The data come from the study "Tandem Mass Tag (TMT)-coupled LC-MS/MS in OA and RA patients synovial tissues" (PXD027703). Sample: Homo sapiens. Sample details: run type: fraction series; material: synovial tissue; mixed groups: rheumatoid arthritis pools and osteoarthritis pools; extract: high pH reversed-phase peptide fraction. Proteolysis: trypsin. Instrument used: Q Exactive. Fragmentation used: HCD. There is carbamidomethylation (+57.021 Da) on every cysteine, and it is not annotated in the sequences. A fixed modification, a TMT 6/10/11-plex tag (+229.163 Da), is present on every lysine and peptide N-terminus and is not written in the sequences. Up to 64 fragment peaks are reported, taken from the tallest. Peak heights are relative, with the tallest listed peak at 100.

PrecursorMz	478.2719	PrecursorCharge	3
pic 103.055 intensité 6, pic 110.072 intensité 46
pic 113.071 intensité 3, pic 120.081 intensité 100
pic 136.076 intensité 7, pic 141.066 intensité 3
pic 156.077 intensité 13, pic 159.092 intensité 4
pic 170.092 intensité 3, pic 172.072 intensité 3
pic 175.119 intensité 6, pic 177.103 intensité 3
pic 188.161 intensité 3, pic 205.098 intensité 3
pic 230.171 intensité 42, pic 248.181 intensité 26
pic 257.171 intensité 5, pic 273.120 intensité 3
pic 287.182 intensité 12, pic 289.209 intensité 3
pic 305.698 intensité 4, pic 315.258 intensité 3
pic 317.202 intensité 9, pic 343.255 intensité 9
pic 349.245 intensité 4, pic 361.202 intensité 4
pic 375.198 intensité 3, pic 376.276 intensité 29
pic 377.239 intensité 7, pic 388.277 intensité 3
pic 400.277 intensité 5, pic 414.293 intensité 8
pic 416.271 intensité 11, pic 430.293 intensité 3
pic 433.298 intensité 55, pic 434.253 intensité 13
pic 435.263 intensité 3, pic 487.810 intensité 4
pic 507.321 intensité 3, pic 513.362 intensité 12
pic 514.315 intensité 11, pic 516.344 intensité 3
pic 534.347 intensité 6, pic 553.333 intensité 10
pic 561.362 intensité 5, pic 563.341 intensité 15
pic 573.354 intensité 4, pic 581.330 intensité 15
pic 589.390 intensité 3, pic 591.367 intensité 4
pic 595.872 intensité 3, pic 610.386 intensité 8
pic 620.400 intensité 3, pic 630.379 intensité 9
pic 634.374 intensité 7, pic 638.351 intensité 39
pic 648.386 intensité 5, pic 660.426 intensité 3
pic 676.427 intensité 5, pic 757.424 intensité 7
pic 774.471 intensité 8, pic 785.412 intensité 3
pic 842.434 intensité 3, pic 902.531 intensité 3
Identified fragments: 376.276 (y1 +K); 433.298 (y2 +G); 534.347 (y3 +T); 591.367 (y4 +G); 648.386 (y5 +G); 377.239 (b1 +F); 581.330 (b3 +GF); 638.351 (b4 +G); 785.412 (b5 +F); 842.434 (b6 +G); 416.271 (y2-NH3); 573.354 (y4-H2O); 287.182 (y4-H2O 2+); 630.379 (y5-H2O); 349.245 (a1); 553.333 (a3); 757.424 (a5); 177.103 (int(GF-CO)); 205.098 (int(GF)); 273.120 (int(GGTG)); 120.081 (Imm-F); 230.171 (tag ion)
Rank 1: FGFGFGGTGK, 0.99
Formula: C63[13C]8H103N13[15N]2O16
Theoretical neutral mass: 1431.7916 Da
Share of listed intensity explained: 56%
Bonds covered: 8 of 9
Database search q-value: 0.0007
Protein: ATP-dependent RNA helicase DDX1 (DDX1, Q92499)
Position in protein: 163-172
Organism: Homo sapiens